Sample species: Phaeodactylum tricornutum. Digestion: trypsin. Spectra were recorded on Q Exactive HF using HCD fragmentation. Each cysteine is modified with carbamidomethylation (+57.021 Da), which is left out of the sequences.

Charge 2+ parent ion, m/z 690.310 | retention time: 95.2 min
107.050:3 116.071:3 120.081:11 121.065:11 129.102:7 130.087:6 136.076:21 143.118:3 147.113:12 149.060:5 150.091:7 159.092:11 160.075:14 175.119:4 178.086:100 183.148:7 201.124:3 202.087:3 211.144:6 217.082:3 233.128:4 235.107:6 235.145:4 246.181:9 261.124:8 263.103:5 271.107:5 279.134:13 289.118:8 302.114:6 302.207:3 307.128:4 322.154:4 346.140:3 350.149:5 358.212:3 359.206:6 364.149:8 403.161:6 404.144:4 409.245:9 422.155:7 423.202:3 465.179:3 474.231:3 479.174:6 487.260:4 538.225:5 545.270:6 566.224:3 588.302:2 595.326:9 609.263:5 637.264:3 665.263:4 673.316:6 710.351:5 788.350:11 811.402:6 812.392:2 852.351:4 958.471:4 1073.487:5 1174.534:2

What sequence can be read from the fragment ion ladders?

The neutral mass is 1378.605 Da for the 2+ precursor at m/z 690.310.

y series | from C-terminus | start H2O + H+ (19.018):
y1 147.113: +128.095 = K
y2 246.181: +99.068 = V
y3 409.245: +163.064 = Y
y4 595.326: +186.081 = W
y5 710.351: +115.025 = D
y6 811.402: +101.051 = T
y7 958.471: +147.069 = F
y8 1073.487: +115.016 = D
y9 1174.534: +101.047 = T
End of the y ladder to MH+: 205.08 = Y with the terminal +42.01

b ladder (N-terminus first), start = proton (1.007):
b ion 307.128: +306.121 = a stretch that the mass alone does not identify
b ion 422.155: +115.027 = D

The matching peptide is [+42.0106]-YTDFTDWYVK; 1378.608 Da is its calculated mass.

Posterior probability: 0.85
Labelled peaks:
* 120.081 = imm F
* 129.102 = y1-18
* 130.087 = y1-17
* 136.076 = imm Y
* 147.113 = y1
* 159.092 = imm W
* 178.086 = a1
* 217.082 = int. TD
* 235.107 = int. DF-28
* 246.181 = y2
* 263.103 = int. DF
* 279.134 = a2
* 289.118 = b2-18
* 302.114 = int. DW
* 307.128 = b2
* 322.154 = int. WY-28
* 346.140 = int. TDF-18
* 350.149 = int. WY
* 364.149 = int. TDF
* 403.161 = int. TDW
* 404.144 = b3-18
* 409.245 = y3
* 422.155 = b3
* 465.179 = int. DWY
* 479.174 = int. DFTD
* 566.224 = int. TDWY
* 595.326 = y4
* 710.351 = y5
* 811.402 = y6
* 958.471 = y7
* 1073.487 = y8
* 1174.534 = y9